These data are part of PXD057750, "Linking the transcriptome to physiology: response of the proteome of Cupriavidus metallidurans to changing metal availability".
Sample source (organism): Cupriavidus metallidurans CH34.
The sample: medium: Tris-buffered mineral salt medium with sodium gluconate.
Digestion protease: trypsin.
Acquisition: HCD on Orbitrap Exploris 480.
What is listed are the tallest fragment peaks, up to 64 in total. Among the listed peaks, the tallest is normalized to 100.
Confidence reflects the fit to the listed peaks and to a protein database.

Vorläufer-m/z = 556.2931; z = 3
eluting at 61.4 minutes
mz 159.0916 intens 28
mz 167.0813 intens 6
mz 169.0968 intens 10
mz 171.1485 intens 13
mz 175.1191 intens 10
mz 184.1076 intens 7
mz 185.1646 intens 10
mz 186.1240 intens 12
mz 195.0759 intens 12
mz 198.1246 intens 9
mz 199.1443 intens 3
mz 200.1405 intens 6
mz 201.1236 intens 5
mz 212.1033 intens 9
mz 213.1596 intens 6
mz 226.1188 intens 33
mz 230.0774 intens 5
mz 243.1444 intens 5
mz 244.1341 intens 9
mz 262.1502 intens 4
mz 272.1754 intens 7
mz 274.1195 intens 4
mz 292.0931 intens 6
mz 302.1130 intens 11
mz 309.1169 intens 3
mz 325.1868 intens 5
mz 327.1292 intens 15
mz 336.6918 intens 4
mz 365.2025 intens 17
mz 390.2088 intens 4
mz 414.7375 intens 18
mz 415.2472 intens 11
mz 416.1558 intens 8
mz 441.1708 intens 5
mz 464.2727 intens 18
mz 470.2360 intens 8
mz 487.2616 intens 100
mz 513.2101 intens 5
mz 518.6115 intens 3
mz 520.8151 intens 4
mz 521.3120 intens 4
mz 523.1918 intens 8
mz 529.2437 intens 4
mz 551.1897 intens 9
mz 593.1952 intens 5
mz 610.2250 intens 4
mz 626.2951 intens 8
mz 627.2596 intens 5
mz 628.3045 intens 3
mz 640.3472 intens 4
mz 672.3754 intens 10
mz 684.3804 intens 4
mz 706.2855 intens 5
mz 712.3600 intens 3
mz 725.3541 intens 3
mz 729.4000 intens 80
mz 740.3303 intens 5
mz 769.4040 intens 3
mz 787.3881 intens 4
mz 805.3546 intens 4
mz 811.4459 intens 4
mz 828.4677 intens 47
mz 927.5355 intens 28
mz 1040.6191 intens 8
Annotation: y1+ = 175.12, y2+ = 262.15, y3+ = 390.21, y4+ = 487.26, y4++ = 244.13, y5+ = 672.38, y5++ = 336.69, y6+ = 729.40, y6++ = 365.20, y7+ = 828.47, y7++ = 414.74, y8+ = 927.54, y8++ = 464.27, y9+ = 1040.62, y9++ = 520.82, b2+ = 212.10, b4+ = 441.17, b6+ = 740.33, y4-NH3+ = 470.24, y7-NH3+ = 811.45, b2-NH3+ = 195.08, b3-NH3+ = 309.12, b5-NH3+ = 610.23, a2+ = 184.11, int(VV-CO) = 171.15, int(IV-CO) = 185.16, int(PQ-CO) = 198.12, int(VV) = 199.14, int(IV) = 213.16, int(PQ) = 226.12, int(ND) = 230.08, int(GK(cam)) = 243.14, int(DW-CO) = 274.12, int(DW) = 302.11, int(PND) = 327.13, int(NDW) = 416.16, int(PNDW) = 513.21, int(NDWI) = 529.24, int(PNDWI) = 626.30, W immonium = 159.09, y9++ isotope = 521.31
Match: NPNDWIVVGK(cam)PQSR, 0.90
Theoretical neutral mass: 1665.8587 Da | Precursor error: -0.7 ppm | Intensity explained: 82% | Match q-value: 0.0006 | Protein: Glutamate and aspartate transporter subunit periplasmic-binding component of ABC superfamily (gltI, Q1LRE1) | Protein positions: 215-228 | Neutral mass: 1665.857 Da | Order taken from the database: N1-P2, N3-D4